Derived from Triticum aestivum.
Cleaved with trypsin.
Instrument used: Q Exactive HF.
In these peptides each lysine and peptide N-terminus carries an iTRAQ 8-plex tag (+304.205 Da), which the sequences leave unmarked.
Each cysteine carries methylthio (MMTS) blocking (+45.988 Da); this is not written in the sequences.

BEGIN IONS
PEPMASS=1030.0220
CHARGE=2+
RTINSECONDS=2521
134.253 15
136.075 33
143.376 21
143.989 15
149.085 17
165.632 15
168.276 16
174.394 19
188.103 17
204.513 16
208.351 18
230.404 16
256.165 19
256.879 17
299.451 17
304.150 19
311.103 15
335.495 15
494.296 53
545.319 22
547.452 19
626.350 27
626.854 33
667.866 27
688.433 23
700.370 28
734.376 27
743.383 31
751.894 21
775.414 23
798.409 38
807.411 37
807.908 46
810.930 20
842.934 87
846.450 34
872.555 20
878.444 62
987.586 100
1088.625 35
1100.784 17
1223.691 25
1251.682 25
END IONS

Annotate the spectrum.
- immonium Y, 136.075
- internal AAL, 256.165
- y3, 304.150
- internal YM[+15.9949], 311.103
- b8^2, 626.350
- b8^2 M+1, 626.854
- b3, 688.433
- b10-H2O^2, 734.376
- b10^2, 743.383
- b11-H2O^2, 798.409
- b11^2, 807.411
- b11^2 M+1, 807.908
- b12^2, 842.934
- b5, 872.555
- b13^2, 878.444
- b6, 987.586
- b7, 1088.625
- a8, 1223.691
- b8, 1251.682

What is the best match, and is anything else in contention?
RVQLADTYM[+15.9949]SQAALGD 0.99

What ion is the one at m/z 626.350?
For m/z 626.350, the assignment is b8^2: the first 8 residues (RVQLADTY), charge 2+.

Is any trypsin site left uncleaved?
The number of missed sites is 1: after R1.